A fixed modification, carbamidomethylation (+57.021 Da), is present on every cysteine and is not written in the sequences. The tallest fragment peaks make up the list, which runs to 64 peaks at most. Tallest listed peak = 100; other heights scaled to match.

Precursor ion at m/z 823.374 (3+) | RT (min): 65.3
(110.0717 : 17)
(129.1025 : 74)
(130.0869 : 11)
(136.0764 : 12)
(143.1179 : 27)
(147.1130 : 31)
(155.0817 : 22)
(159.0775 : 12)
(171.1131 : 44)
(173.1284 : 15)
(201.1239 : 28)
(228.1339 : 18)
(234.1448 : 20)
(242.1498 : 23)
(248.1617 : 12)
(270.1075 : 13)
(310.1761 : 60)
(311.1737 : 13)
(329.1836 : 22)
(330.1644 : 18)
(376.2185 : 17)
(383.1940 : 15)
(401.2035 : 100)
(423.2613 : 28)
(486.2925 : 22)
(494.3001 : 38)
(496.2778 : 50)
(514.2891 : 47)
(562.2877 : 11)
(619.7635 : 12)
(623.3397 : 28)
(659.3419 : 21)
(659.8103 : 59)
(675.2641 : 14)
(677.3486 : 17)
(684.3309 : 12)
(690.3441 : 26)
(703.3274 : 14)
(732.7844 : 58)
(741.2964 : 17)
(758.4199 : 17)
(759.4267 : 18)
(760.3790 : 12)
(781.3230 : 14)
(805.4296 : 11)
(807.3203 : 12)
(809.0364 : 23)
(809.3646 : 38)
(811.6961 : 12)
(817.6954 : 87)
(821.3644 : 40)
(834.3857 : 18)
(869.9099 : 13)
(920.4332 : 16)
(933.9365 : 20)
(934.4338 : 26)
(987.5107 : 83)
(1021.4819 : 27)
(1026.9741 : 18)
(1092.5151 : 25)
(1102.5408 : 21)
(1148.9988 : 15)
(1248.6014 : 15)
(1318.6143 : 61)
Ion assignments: 817.70: p-NH3+++ | 987.51: y11+ | 129.10: y1-H2O+ | 147.11: y1+ | 690.34: y8+ | 934.43: y21++ 13C | 242.15: LGA internal | 329.18: SLGA internal | 1102.54: y12+ | 234.14: y2+ | 933.94: y21++ | 1026.97: y23++ | 110.07: H immonium | 376.22: y4+ | 1149.00: y25++ | 781.32: b16-NH3++ | 270.11: b2-NH3+ | 869.91: y19++ | 619.76: b13++ | 562.29: y6+ | 130.09: y1-NH3+
Ranking:
1) [Carbamyl]-KDEGEGAAGAGDHKDPSLGAGEAASK [fairly high]
Mods: carbamylation on the N-terminus | Calculated monoisotopic mass: 2467.1211 Da | Explained intensity: 33% | Bonds covered: 12 of 25 | Protein: A-kinase anchor protein 12 (AKAP12, Q02952) | Protein positions: 203-228

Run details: Material from Homo sapiens was analysed. Sample details: material: cell line; strain: KURAMOCHI. Proteins were cut into peptides with trypsin. Ions fragmented via HCD.